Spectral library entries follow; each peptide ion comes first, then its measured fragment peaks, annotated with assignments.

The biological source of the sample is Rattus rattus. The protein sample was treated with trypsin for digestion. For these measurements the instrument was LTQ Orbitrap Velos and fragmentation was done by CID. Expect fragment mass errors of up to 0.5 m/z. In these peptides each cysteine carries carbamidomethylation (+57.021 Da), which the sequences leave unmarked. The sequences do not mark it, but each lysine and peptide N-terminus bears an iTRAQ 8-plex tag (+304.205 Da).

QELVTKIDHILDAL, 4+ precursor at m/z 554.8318
696.0 [999] (b13^3+)
672.5 [241] (b12^3+)
633.9 [196] (b11^3+)
771.7 [94] (y11^2+)
722.2 [80] (y10^2+)
562.4 [79] (b2)
675.5 [50] (b3)
430.7 [44]
762.7 [42] (y11-H2O^2+)
892.8 [41] (y13^2+)
596.2 [36]
671.7 [36] (y9^2+)
713.2 [30]
690.0 [28]
504.7 [28]
387.7 [27]
522.1 [27]
429.4 [26]
338.2 [23]
433.3 [22] (b1)
203.1 [20] (y2)
828.3 [19]
217.2 [18]
819.6 [16]
282.0 [15]
516.3 [15]
909.6 [15]
563.4 [15] (b2 isotope)
884.0 [15]
656.6 [14]
318.3 [14]
655.1 [14]
523.0 [14]
338.8 [14]
774.6 [12]
910.7 [12]
438.3 [12]
676.4 [12] (b3 isotope)
697.0 [12]
827.3 [12]
527.8 [11]
893.7 [11]
667.1 [11]
891.5 [11]
447.7 [11]
772.6 [10]
723.0 [10]
Match confidence: high, 99%

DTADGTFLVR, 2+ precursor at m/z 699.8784
979.6 [999] (y9)
1094.6 [896]
420.3 [877] (b1)
707.4 [645] (b4)
1095.6 [506]
980.6 [459] (y9 isotope)
878.6 [229] (y8)
905.2 [225]
807.5 [183] (y7)
708.4 [181] (b4 isotope)
1125.6 [171] (b8)
288.3 [167]
674.5 [166] (y6-H2O)
592.4 [149] (b3)
675.5 [146]
1012.5 [144] (b7)
1180.6 [126]
847.6 [120] (b6-H2O)
1224.7 [109] (b9)
648.5 [104]
1254.6 [104]
1252.7 [101]
879.6 [98] (y8 isotope)
419.3 [97]
652.0 [96]
421.3 [92] (b1 isotope)
521.3 [91] (b2)
1256.6 [89]
865.5 [85] (b6)
1255.7 [81]
1076.6 [78]
808.6 [77] (y7 isotope)
1077.6 [70]
1126.6 [66] (b8 isotope)
1253.7 [66]
534.4 [64] (y4)
613.4 [64]
1181.6 [59]
667.8 [58]
783.2 [57]
906.1 [57]
706.4 [57]
503.3 [55] (b2-H2O)
1225.6 [54] (b9 isotope)
497.9 [54]
1257.7 [54]
961.6 [53] (y9-H2O)
1234.6 [52]
1250.6 [52]
500.3 [52]
649.6 [51]
1236.7 [49]
1178.6 [48]
994.6 [48] (b7-H2O)
1013.6 [46] (b7 isotope)
635.5 [46] (y5)
692.5 [46] (y6)
897.3 [46]
1238.7 [45]
896.4 [43]
574.4 [43] (b3-H2O)
935.6 [43]
201.2 [42]
848.6 [42] (b6-H2O isotope)
Match confidence: high, 99%

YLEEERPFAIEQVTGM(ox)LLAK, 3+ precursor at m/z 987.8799
1329.5 [999]
1297.5 [883]
905.8 [804] (b12^2+)
955.8 [630]
955.0 [583] (b13^2+)
841.8 [519] (b11^2+)
1107.8 [513] (b16^2+)
1220.9 [461] (b18^2+)
522.4 [460] (y2)
451.4 [437] (y1)
1034.4 [383] (b15^2+)
1330.4 [382]
1298.4 [370]
1189.0 [364]
1132.4 [342]
1076.4 [312]
635.5 [293] (y3)
1256.4 [290] (b19^2+)
468.3 [288] (b1)
839.6 [282] (b4)
1224.5 [282]
1247.9 [271] (y19^2+)
1215.9 [270]
1372.5 [266]
1221.9 [265]
888.7 [261]
1164.5 [250] (b17^2+)
1005.9 [242] (b14^2+)
1075.5 [238]
1165.3 [231]
1053.7 [226] (y7)
748.7 [221] (y4)
710.5 [204] (b3)
1340.1 [187]
1216.8 [187]
1062.4 [186] (y16^2+)
952.7 [182] (y6)
1054.7 [170] (y7 isotope)
1189.7 [168]
1369.5 [166]
581.3 [159] (b2)
1030.1 [154]
1191.4 [153] (y18^2+)
1373.3 [150]
1378.5 [150]
1125.7 [147]
1124.7 [147] (b6)
906.8 [145]
1410.0 [143]
1341.0 [142]
997.9 [140] (y15^2+)
1409.0 [136]
1088.8 [135]
1339.0 [133]
776.9 [131] (b10^2+)
720.3 [131] (b9^2+)
1108.7 [128]
777.7 [128]
1408.1 [126]
1377.6 [126]
1681.9 [125] (b11)
895.8 [118]
1248.8 [114]
1225.3 [113]
Match confidence: high, 99%

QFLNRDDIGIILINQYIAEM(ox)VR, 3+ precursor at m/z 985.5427
795.7 [999] (b11^2+)
852.2 [770] (b12^2+)
739.1 [618] (b10^2+)
1139.6 [469] (y9)
682.6 [406] (b9^2+)
1252.7 [253] (y10)
897.6 [250] (y7)
1140.6 [247] (y9 isotope)
1075.7 [225]
1029.9 [216] (b15^2+)
597.5 [216] (b7^2+)
1111.4 [208] (b16^2+)
1365.7 [179] (y11)
734.5 [163] (y6)
539.9 [162] (b6^2+)
908.5 [161] (b13^2+)
853.3 [153]
833.6 [148]
1076.6 [145]
621.4 [144] (y5)
796.6 [139]
1253.7 [135] (y10 isotope)
909.3 [131]
725.0 [131]
1188.7 [128]
557.3 [118]
1268.0 [115] (b19^2+)
1025.6 [114] (y8)
1167.6 [112] (b17^2+)
670.5 [105]
898.6 [103] (y7 isotope)
1589.9 [101] (b11)
1193.7 [91] (b7)
1112.2 [90]
653.9 [90] (b8^2+)
1317.9 [88]
550.3 [85] (y4)
1168.9 [83]
1102.7 [77]
1141.7 [77]
781.7 [75]
1391.5 [75]
1301.8 [74]
1203.9 [73]
1026.6 [68] (y8 isotope)
1306.8 [66] (b8)
1366.8 [66] (y11 isotope)
961.6 [65]
1168.2 [65]
838.3 [65]
1203.0 [63]
1326.1 [63]
1763.1 [60]
943.7 [60]
671.5 [59]
1078.0 [59]
1189.7 [59]
1363.9 [58] (b9)
1477.9 [55]
944.6 [55]
433.2 [55] (b1)
1390.6 [54]
959.1 [54]
1237.7 [53]
Match confidence: high, 99%

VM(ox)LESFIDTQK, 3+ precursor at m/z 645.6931
451.4 [999] (y1)
795.5 [384] (y4)
1027.6 [367] (b6)
903.2 [366]
564.4 [335]
777.6 [319] (y4-H2O)
505.4 [316] (b6-H2O^2+)
678.9 [315] (b9^2+)
579.4 [231] (y2)
679.5 [231]
1140.7 [223] (b7)
859.2 [218]
673.3 [214]
793.5 [200] (b4)
1028.6 [189] (b6 isotope)
862.6 [185] (b5-H2O)
571.1 [175] (b7^2+)
680.5 [172] (y3)
663.6 [167]
562.4 [167]
816.6 [162]
602.5 [162]
959.7 [162]
1009.3 [160]
816.0 [157]
781.6 [155]
880.5 [142] (b5)
389.4 [137]
778.6 [113] (y4-H2O isotope)
452.4 [104] (y1 isotope)
734.2 [103] (b10-H2O^2+)
1141.7 [102] (b7 isotope)
858.3 [94]
404.4 [94] (b1)
664.5 [94]
796.5 [92] (y4 isotope)
551.3 [84] (b2)
670.1 [80] (b9-H2O^2+)
890.5 [71]
711.0 [70]
431.8 [68] (b5-H2O^2+)
514.4 [68] (b6^2+)
450.4 [66]
725.0 [66]
219.2 [65]
440.8 [62] (b5^2+)
908.6 [61] (y5)
563.5 [60]
1255.7 [59] (b8)
863.6 [59] (b5-H2O isotope)
743.2 [58] (b10^2+)
580.5 [56] (y2 isotope)
857.3 [55]
445.8 [55] (y5-H2O^2+)
201.2 [55]
794.6 [53] (b4 isotope)
397.5 [53]
845.7 [52]
565.4 [51]
561.5 [44] (y2-H2O)
618.4 [42]
340.9 [42] (y3^2+)
557.1 [39]
881.6 [39] (b5 isotope)
Match confidence: high, 99%

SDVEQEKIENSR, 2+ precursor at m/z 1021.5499
1737.9 [999]
1738.9 [736]
1739.8 [463]
507.2 [457] (b2)
1535.8 [455] (y10)
912.4 [444]
1536.9 [380] (y10 isotope)
1050.7 [310] (y6)
1307.8 [258] (y8)
986.7 [250]
735.5 [245] (b4)
1824.0 [226]
992.6 [213] (b6)
913.0 [166]
1537.9 [162]
1719.9 [161]
860.9 [159]
960.7 [152]
1436.9 [145] (y9)
1051.6 [139] (y6 isotope)
1825.0 [138]
1666.9 [137] (b9)
1290.8 [136] (y8-NH3)
768.7 [136] (y10^2+)
903.8 [135]
911.2 [130]
1899.6 [128]
1308.7 [127] (y8 isotope)
1720.8 [118]
606.4 [108] (b3)
1437.9 [100] (y9 isotope)
1737.0 [97]
505.2 [97] (y4)
508.2 [97] (b2 isotope)
376.4 [96] (y3)
489.4 [96] (b2-H2O)
1179.7 [96] (y7)
1823.2 [92]
1424.8 [91] (b7)
1650.9 [90] (y11)
1897.7 [90]
1721.9 [89]
1820.7 [83]
1538.9 [81]
973.6 [81]
1519.8 [80] (b8-H2O)
913.8 [80]
1180.8 [79] (y7 isotope)
1821.8 [75]
1318.5 [74]
374.3 [73]
392.2 [71] (b1)
1652.8 [70]
1668.0 [70] (b9 isotope)
1825.9 [68]
1895.6 [68]
1232.7 [67]
1425.8 [67] (b7 isotope)
1902.0 [67]
506.3 [66]
863.5 [65] (b5)
864.4 [65]
618.4 [65] (y5)
1291.8 [65] (y8-NH3 isotope)
Match confidence: high, 99%